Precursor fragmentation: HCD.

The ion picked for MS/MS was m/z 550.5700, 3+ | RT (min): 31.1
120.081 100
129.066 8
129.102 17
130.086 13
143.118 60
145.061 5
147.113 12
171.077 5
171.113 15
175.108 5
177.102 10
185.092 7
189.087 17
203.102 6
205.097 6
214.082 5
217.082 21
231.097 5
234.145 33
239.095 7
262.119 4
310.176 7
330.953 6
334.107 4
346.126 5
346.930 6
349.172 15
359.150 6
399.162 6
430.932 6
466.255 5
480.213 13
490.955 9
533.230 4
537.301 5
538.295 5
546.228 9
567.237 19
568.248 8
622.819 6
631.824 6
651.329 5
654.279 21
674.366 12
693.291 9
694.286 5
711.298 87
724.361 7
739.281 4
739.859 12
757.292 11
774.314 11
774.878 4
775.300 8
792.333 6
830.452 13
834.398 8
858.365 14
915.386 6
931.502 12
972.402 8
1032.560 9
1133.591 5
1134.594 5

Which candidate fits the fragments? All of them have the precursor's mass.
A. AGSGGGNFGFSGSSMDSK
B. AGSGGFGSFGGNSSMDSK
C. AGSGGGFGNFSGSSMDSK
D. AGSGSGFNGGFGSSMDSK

Candidate D.

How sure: secure, 99%
Labelled peaks: imm. F 120.081 | y7+ 711.298 | y2+ 234.145 | y6+ 654.279 | y5+ 567.237 | y1-H2O+ 129.102 | y3+ 349.172 | y8+ 858.365 | y4+ 480.213 | y1-NH3+ 130.086 | y1+ 147.113 | b10-H2O+ 774.314 | internal GF-CO 177.102 | y7-H2O+ 693.291 | b7-H2O+ 546.228 | y10+ 972.402 | b2+ 129.066 | b10-NH3+ 775.300 | b10+ 792.333 | internal GF 205.097 | y9+ 915.386 | b6-H2O+ 399.162 | internal GS 145.061 | internal FN 262.119 | internal SMD 334.107